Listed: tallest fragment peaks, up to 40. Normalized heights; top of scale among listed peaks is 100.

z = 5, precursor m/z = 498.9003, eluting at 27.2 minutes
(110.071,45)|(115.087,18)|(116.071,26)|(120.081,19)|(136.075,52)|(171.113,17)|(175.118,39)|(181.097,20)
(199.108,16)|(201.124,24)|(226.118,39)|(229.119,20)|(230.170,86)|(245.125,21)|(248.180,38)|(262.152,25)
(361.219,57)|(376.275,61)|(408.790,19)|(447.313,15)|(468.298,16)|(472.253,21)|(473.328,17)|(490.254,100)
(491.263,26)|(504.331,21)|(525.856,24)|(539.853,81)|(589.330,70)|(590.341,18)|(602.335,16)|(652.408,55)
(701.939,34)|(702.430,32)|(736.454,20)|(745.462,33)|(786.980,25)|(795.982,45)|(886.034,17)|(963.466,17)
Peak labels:
y(1)	175.12
y(2)	262.15
y(3)	361.22
y(5)	589.33
b(5)²⁺	539.85
b(7)²⁺	652.41
b(8)²⁺	701.94
b(8)³⁺	468.30
b(9)²⁺	745.46
b(10)²⁺	795.98
y(2)-NH3	245.13
y(4)-H2O	472.25
b(9)-H2O²⁺	736.45
b(10)-H2O²⁺	786.98
b(12)-H2O²⁺	886.03
internal-TP-CO	171.11
internal-TP-H2O	181.10
internal-TP	199.11
internal-VE-CO	201.12
internal-PQ	226.12
internal-VE	229.12
Imm-Y	136.08
intact tag	230.17
Candidate: YTK[+229.1629]K[+229.1629]VPQVSTPTLVEVSR
Confidence: 0.99
Mods: a TMT 6/10/11-plex tag on K3 and a TMT 6/10/11-plex tag on K4
Calculated mass: 2489.4623 Da
Mass error: +1.1 ppm
Share of listed intensity explained: 62%
Bonds covered: 9 of 17
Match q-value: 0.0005
From protein: Albumin (ALB, P02768)
Species: Homo sapiens
Precursor neutral mass: 2489.465 Da
Order taken from the database: Y1-V5, P6-Q7, P11-L13, V14-E15

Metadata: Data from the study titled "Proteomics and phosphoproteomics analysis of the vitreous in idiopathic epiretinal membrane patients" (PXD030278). The sample was taken from Homo sapiens. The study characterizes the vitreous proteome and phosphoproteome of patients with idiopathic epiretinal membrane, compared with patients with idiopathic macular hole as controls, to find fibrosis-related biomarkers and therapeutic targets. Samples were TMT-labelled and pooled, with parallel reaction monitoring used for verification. Experimental condition: material: vitreous humor. Protease: trypsin. The instrument in this experiment was Orbitrap Exploris 480; ions were fragmented by HCD.